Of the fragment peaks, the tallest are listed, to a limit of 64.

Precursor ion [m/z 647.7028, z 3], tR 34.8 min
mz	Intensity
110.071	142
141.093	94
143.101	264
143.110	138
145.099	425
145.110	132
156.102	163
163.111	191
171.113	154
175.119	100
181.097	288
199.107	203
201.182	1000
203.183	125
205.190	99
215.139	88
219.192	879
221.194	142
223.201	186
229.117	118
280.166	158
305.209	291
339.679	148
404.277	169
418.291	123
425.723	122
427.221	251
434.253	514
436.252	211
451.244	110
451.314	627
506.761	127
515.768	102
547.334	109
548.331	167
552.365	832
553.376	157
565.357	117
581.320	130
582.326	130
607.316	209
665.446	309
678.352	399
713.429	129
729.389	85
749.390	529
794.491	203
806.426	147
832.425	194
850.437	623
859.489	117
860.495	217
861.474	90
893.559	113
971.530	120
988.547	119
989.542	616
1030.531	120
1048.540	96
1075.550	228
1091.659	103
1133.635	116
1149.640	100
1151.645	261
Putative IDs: {"[iTRAQ8plex]-MGNAATPTVEITK[iTRAQ8plex]": "secure"}
PTMs: an iTRAQ 8-plex tag on the N-terminus and an iTRAQ 8-plex tag on K13; Elemental formula: C70[13C]14H145N21[15N]2O26S; Share of listed intensity explained: 33%; Protein match: Fatty-acid binding protein (C7M84_012927, E2IH93); Protein positions: 32-44; Organism: Penaeus vannamei; Residues the ladder does not order: G2-N3, P7-T8
Peak annotations: 451.314 [y1], 552.365 [y2], 665.446 [y3], 794.491 [y4], 893.559 [y5], 1091.659 [y7], 436.252 [b1], 607.316 [b3], 678.352 [b4], 749.390 [b5], 850.437 [b6], 1048.540 [b8], 832.425 [b6-H2O], 1030.531 [b8-H2O], 427.221 [int. PTVE]

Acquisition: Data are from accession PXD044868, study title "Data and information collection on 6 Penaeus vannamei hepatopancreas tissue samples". Sample from Penaeus vannamei. Sample details: material: hepatopancreas; treatment: white spot syndrome virus infection; time: 12 h post infection. The protein sample was treated with trypsin for digestion. Data were collected on Q Exactive HF.